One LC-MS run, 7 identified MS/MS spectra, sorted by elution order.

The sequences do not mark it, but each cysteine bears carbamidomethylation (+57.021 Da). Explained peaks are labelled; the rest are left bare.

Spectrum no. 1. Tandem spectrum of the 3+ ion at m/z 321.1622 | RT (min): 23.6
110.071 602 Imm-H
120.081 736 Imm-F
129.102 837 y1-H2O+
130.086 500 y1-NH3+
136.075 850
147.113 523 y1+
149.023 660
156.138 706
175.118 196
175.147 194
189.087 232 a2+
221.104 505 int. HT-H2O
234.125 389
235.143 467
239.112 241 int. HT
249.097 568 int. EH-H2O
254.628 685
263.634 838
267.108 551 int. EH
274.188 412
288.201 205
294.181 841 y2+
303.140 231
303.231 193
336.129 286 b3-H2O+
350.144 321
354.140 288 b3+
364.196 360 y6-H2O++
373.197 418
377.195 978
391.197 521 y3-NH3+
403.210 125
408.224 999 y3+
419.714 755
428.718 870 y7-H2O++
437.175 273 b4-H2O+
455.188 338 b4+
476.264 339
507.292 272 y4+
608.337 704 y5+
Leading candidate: SEHTVNFK
How sure: 0.99
Calculated mass: 960.4665 Da
Protein's organism: Homo sapiens
Measured neutral mass: 960.465 Da
Residues whose order the peaks leave open: S1-H3

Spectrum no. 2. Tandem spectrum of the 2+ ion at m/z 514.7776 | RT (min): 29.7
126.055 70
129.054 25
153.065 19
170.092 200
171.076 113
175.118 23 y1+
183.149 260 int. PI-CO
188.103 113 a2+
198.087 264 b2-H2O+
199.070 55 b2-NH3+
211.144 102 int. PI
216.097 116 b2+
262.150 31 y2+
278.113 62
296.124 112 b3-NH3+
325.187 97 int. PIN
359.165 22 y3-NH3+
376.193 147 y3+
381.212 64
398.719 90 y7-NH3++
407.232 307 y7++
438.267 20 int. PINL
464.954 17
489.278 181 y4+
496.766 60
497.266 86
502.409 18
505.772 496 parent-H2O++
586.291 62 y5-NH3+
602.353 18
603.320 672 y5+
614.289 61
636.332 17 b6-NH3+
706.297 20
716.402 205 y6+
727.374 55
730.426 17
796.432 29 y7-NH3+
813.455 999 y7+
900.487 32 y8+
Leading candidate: QSPINLNSR
How sure: 0.99
Calculated mass: 1027.5411 Da
Protein's organism: Homo sapiens
Measured neutral mass: 1027.541 Da
Residues whose order the peaks leave open: none

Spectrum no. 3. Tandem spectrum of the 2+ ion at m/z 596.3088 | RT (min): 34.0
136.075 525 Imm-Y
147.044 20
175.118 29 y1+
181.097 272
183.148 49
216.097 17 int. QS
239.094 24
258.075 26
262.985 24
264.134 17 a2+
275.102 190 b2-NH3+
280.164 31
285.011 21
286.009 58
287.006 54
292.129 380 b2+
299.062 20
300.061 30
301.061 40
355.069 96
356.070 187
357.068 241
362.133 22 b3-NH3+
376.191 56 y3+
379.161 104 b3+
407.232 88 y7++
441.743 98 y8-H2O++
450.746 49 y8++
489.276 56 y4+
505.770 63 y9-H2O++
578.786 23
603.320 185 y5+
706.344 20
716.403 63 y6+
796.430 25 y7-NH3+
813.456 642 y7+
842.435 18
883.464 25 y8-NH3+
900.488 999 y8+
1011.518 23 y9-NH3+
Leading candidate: YQSPINLNSR
How sure: 0.99
Calculated mass: 1190.6044 Da
Protein's organism: Homo sapiens
Measured neutral mass: 1190.603 Da
Residues whose order the peaks leave open: Y1-Q2, N8-S9

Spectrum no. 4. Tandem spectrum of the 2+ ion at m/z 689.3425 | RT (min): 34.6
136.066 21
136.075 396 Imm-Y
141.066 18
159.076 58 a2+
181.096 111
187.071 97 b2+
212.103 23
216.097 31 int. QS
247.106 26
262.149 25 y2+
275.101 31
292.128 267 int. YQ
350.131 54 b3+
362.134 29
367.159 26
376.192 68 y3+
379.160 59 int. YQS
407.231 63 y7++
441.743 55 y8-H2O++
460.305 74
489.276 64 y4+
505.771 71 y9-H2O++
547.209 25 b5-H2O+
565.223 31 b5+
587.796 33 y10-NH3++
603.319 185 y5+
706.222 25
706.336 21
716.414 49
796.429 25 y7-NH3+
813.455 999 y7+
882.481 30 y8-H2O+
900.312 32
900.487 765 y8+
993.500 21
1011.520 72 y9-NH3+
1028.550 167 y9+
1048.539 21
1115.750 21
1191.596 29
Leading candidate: GEYQSPINLNSR
How sure: 0.99
Calculated mass: 1376.6684 Da
Protein's organism: Homo sapiens
Measured neutral mass: 1376.670 Da
Residues whose order the peaks leave open: G1-E2, P6-I7, S11-R12

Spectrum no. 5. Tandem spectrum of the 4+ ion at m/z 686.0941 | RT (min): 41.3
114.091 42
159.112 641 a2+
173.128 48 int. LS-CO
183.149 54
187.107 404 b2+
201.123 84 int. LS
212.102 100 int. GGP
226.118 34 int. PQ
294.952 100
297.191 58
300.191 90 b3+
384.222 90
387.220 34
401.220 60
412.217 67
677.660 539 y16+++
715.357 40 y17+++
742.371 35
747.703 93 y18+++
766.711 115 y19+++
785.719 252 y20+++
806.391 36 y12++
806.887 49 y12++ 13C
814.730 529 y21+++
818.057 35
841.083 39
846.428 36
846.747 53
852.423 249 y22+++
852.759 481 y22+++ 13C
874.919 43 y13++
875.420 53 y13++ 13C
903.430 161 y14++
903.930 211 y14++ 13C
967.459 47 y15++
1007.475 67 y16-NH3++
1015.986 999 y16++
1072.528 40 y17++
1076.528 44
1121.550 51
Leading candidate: SVLSGGPLPQGHEFELYEVRFHWG
How sure: 0.90
Calculated mass: 2740.3398 Da
Protein's organism: Homo sapiens
Measured neutral mass: 2740.347 Da
Residues whose order the peaks leave open: S1-V2, E13-G24

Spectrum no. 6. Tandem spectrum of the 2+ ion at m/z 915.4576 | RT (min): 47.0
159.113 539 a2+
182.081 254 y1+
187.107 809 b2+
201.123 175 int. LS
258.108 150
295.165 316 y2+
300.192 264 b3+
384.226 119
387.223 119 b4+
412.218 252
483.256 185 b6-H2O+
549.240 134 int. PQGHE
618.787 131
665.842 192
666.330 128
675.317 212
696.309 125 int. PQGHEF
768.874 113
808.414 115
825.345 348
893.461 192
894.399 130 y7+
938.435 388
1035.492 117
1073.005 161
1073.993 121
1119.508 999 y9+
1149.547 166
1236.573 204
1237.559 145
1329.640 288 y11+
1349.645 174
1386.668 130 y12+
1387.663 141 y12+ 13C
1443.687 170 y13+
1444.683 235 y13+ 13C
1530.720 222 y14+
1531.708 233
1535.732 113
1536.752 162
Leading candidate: SVLSGGPLPQGHEFELY
How sure: 0.99
Calculated mass: 1828.8996 Da
Protein's organism: Homo sapiens
Measured neutral mass: 1828.901 Da
Residues whose order the peaks leave open: S1-V2, P7-L8, P9-Q10, G11-E15

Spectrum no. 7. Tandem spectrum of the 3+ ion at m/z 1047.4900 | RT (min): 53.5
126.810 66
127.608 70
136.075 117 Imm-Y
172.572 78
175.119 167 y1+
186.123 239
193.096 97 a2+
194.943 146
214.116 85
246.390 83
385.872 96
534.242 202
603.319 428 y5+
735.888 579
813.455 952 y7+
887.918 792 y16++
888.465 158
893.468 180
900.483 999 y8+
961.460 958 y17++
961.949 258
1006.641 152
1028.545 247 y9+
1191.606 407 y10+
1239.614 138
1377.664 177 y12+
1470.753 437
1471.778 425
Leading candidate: GYEEGVEWGLVFPDANGEYQSPINLNSR
How sure: 0.90
Calculated mass: 3139.4523 Da
Protein's organism: Homo sapiens
Measured neutral mass: 3139.448 Da
Residues whose order the peaks leave open: G1-V11, P13-N16, G17-E18, P22-I23, N24-S27

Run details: The sample derives from Homo sapiens. Fragment ions were generated by HCD.